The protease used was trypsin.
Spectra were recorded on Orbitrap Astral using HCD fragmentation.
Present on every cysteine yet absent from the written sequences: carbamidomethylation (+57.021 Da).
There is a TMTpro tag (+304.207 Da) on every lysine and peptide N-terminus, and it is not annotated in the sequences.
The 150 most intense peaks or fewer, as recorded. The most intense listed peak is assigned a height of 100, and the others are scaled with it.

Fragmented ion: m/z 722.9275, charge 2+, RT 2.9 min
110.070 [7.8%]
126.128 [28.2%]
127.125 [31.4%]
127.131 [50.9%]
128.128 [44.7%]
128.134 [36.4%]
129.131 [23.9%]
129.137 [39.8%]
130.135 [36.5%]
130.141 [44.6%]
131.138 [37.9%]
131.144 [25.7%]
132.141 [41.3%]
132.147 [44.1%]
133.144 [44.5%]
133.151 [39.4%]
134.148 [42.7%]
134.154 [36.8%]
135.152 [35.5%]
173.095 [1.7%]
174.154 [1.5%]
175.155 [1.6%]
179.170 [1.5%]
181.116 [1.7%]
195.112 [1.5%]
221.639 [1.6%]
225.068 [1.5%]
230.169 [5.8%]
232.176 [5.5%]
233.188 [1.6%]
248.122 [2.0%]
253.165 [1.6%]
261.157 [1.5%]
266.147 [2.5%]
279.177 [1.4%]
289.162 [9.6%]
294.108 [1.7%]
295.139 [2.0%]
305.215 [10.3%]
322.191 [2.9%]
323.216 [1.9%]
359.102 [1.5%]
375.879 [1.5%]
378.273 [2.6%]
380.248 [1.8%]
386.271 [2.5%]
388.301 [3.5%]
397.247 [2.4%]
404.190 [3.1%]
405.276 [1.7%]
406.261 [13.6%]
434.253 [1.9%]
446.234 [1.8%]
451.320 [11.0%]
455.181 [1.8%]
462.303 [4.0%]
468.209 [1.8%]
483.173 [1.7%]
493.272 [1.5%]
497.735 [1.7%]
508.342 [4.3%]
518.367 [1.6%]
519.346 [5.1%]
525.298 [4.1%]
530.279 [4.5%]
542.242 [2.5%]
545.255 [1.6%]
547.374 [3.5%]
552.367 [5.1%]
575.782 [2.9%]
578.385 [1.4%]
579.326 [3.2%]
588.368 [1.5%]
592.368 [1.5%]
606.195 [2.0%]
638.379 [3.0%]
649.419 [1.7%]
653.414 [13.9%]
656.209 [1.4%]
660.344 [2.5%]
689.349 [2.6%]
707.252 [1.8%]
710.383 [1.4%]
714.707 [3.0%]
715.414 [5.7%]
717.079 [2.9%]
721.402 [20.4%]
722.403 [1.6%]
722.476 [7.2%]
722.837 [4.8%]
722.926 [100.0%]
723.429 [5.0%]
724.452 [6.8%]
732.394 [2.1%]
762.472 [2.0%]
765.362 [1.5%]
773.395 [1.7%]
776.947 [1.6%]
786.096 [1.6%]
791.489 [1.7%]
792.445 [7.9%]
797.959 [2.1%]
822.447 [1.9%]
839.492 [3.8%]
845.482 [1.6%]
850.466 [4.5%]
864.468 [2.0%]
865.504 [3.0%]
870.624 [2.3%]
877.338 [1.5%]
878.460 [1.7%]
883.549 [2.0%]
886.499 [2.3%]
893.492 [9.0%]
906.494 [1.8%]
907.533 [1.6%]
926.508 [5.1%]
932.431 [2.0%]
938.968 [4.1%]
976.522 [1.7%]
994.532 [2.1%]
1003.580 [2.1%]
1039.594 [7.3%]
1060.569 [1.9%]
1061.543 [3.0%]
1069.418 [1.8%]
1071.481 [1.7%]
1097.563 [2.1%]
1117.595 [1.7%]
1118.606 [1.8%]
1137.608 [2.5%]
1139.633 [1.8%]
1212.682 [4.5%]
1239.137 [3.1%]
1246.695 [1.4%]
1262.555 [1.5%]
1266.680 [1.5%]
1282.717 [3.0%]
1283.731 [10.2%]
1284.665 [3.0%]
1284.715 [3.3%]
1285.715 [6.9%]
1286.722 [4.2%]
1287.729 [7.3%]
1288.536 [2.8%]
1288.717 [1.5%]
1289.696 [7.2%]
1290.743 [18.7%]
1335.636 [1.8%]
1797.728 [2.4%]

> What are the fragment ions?
mz,ion
451.320,y1 +K
552.367,y2 +T
653.414,y3 +T
839.492,y5 +DA
926.508,y6 +S
1039.594,y7 +L
406.261,b1 +T
519.346,b2 +L
792.445,b5 +SDA
893.492,b6 +T
994.532,b7 +T
822.447,y5-NH3
588.368,b3-H2O
976.522,b7-H2O
378.273,a1
578.385,a3
722.926,precursor++
305.215,whole tag
126.128,tag reporter
127.125,tag reporter
127.131,tag reporter
128.128,tag reporter
128.134,tag reporter
129.131,tag reporter
129.137,tag reporter
130.135,tag reporter
130.141,tag reporter
131.138,tag reporter
131.144,tag reporter
132.141,tag reporter
132.147,tag reporter
133.144,tag reporter
133.151,tag reporter
134.148,tag reporter
134.154,tag reporter
135.152,tag reporter
723.429,precursor++ M+1

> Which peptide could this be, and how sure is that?
- TLSDATTK - 98%

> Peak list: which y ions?
y1, y2, y3, y5, y6 and y7.

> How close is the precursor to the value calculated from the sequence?
Theoretical m/z = 722.9288, thus error = -1.8 ppm.

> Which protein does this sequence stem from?
CYFIP-related Rac1 interactor B (CYRIB, Q9NUQ9), residues 200 to 207.